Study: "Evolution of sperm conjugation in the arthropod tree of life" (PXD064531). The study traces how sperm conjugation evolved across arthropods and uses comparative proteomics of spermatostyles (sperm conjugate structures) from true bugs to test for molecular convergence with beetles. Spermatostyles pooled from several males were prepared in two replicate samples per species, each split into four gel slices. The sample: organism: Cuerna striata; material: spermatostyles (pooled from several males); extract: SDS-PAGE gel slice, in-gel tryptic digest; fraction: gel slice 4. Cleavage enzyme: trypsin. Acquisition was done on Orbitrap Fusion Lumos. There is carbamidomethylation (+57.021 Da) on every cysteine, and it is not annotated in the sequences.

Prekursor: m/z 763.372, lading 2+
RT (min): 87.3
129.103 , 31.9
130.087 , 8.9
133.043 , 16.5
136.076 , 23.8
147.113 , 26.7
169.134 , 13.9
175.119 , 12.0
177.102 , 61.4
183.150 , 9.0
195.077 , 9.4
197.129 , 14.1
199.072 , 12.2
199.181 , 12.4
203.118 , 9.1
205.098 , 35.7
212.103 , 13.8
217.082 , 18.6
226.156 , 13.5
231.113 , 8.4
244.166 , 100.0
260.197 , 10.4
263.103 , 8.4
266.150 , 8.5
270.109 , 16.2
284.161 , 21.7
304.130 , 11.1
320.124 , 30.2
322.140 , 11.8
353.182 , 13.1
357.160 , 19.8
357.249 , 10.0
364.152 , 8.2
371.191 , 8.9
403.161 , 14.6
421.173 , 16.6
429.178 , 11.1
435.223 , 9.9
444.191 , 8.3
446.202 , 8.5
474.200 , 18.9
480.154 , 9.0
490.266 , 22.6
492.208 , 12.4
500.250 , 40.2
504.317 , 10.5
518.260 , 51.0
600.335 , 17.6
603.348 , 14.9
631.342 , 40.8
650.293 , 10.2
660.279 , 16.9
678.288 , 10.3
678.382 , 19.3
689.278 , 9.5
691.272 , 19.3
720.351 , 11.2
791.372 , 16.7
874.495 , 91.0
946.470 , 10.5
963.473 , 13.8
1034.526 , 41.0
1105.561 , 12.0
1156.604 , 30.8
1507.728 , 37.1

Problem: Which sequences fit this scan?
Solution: GFDTACPVSSFIPK, firm, 99%

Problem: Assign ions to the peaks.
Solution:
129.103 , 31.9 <y1-H2O+>
130.087 , 8.9 <y1-NH3+>
133.043 , 16.5 <imm C(cam)>
136.076 , 23.8 <?>
147.113 , 26.7 <y1+>
169.134 , 13.9 <?>
175.119 , 12.0 <?>
177.102 , 61.4 <a2+>
183.150 , 9.0 <?>
195.077 , 9.4 <?>
197.129 , 14.1 <?>
199.072 , 12.2 <?>
199.181 , 12.4 <?>
203.118 , 9.1 <?>
205.098 , 35.7 <b2+>
212.103 , 13.8 <?>
217.082 , 18.6 <?>
226.156 , 13.5 <y2-H2O+>
231.113 , 8.4 <?>
244.166 , 100.0 <y2+>
260.197 , 10.4 <?>
263.103 , 8.4 <?>
266.150 , 8.5 <int PVS-H2O>
270.109 , 16.2 <?>
284.161 , 21.7 <int PVS>
304.130 , 11.1 <int SSF-H2O>
320.124 , 30.2 <b3+>
322.140 , 11.8 <int SSF>
353.182 , 13.1 <?>
357.160 , 19.8 <int CPV>
357.249 , 10.0 <y3+>
364.152 , 8.2 <int FDT>
371.191 , 8.9 <int PVSS>
403.161 , 14.6 <b4-H2O+>
421.173 , 16.6 <b4+>
429.178 , 11.1 <?>
435.223 , 9.9 <int SSFI>
444.191 , 8.3 <int CPVS>
446.202 , 8.5 <?>
474.200 , 18.9 <b5-H2O+>
480.154 , 9.0 <?>
490.266 , 22.6 <?>
492.208 , 12.4 <b5+>
500.250 , 40.2 <?>
504.317 , 10.5 <y4+>
518.260 , 51.0 <int PVSSF>
600.335 , 17.6 <?>
603.348 , 14.9 <?>
631.342 , 40.8 <int PVSSFI>
650.293 , 10.2 <?>
660.279 , 16.9 <?>
678.288 , 10.3 <?>
678.382 , 19.3 <y6+>
689.278 , 9.5 <?>
691.272 , 19.3 <?>
720.351 , 11.2 <?>
791.372 , 16.7 <?>
874.495 , 91.0 <y8+>
946.470 , 10.5 <?>
963.473 , 13.8 <?>
1034.526 , 41.0 <y9+>
1105.561 , 12.0 <y10+>
1156.604 , 30.8 <?>
1507.728 , 37.1 <?>

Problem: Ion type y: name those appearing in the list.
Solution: y1, y2, y3, y4, y6, y8, y9 and y10.

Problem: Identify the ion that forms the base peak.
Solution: The peak at m/z 244.166 comes from y2+, that is, the last 2 residues (PK), charge 1+.

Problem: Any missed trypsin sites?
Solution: None.

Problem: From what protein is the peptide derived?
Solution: oxaloacetate tautomerase (g.17710, A0A1B6FZW4, Cuerna arida), residues 131 to 144.